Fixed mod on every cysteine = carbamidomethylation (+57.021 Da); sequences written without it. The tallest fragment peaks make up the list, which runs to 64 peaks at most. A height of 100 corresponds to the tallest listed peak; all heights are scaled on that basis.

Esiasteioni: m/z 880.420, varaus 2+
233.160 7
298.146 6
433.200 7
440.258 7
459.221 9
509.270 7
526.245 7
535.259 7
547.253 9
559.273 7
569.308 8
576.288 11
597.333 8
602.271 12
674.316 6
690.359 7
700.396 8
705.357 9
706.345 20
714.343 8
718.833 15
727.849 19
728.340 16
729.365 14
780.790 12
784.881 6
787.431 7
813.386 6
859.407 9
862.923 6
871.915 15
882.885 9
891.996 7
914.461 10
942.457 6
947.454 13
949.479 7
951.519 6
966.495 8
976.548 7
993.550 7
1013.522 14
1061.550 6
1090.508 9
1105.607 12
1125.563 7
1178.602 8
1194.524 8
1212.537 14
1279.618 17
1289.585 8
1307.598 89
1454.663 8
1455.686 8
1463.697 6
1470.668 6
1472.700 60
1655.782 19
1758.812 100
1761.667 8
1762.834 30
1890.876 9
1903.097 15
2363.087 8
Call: MGVPEADLCSPSDLLR
Confidence in the match: 90%
Formula: C73H122N20O26S2 | Bond coverage: 4 of 15 | Source protein: Leucine-rich repeat and calponin homology domain-containing protein 4 (Lrch4, Q921G6) | Organism: Mus musculus | Order not shown by the fragments: M1-V3, P4-L8, P11-R16
Assigned peaks:
233.160 7 (unknown)
298.146 6 (unknown)
433.200 7 (unknown)
440.258 7 (unknown)
459.221 9 (unknown)
509.270 7 (unknown)
526.245 7 (unknown)
535.259 7 (unknown)
547.253 9 (unknown)
559.273 7 (unknown)
569.308 8 (unknown)
576.288 11 (unknown)
597.333 8 (unknown)
602.271 12 (unknown)
674.316 6 (unknown)
690.359 7 (unknown)
700.396 8 (y6)
705.357 9 (unknown)
706.345 20 (unknown)
714.343 8 (unknown)
718.833 15 (unknown)
727.849 19 (y13-18(2+))
728.340 16 (y13-17(2+))
729.365 14 (unknown)
780.790 12 (unknown)
784.881 6 (unknown)
787.431 7 (y7)
813.386 6 (b8)
859.407 9 (unknown)
862.923 6 (unknown)
871.915 15 (precursor-17(2+))
882.885 9 (unknown)
891.996 7 (unknown)
914.461 10 (unknown)
942.457 6 (unknown)
947.454 13 (y8)
949.479 7 (unknown)
951.519 6 (unknown)
966.495 8 (unknown)
976.548 7 (unknown)
993.550 7 (unknown)
1013.522 14 (unknown)
1061.550 6 (unknown)
1090.508 9 (unknown)
1105.607 12 (unknown)
1125.563 7 (unknown)
1178.602 8 (unknown)
1194.524 8 (unknown)
1212.537 14 (unknown)
1279.618 17 (unknown)
1289.585 8 (unknown)
1307.598 89 (unknown)
1454.663 8 (unknown)
1455.686 8 (y13-17)
1463.697 6 (unknown)
1470.668 6 (unknown)
1472.700 60 (y13)
1655.782 19 (unknown)
1758.812 100 (unknown)
1761.667 8 (unknown)
1762.834 30 (unknown)
1890.876 9 (unknown)
1903.097 15 (unknown)
2363.087 8 (unknown)

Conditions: The sample material stems from Mus musculus. The sample: material: sperm from caudal epididymis; time: 8 weeks old; multiplexed genotypes: Tmem232 knockout and wild type. The proteins had been digested by trypsin. The measurements were made on timsTOF Pro. Where isotope peaks gave a fragment's charge, it was converted to its singly charged m/z.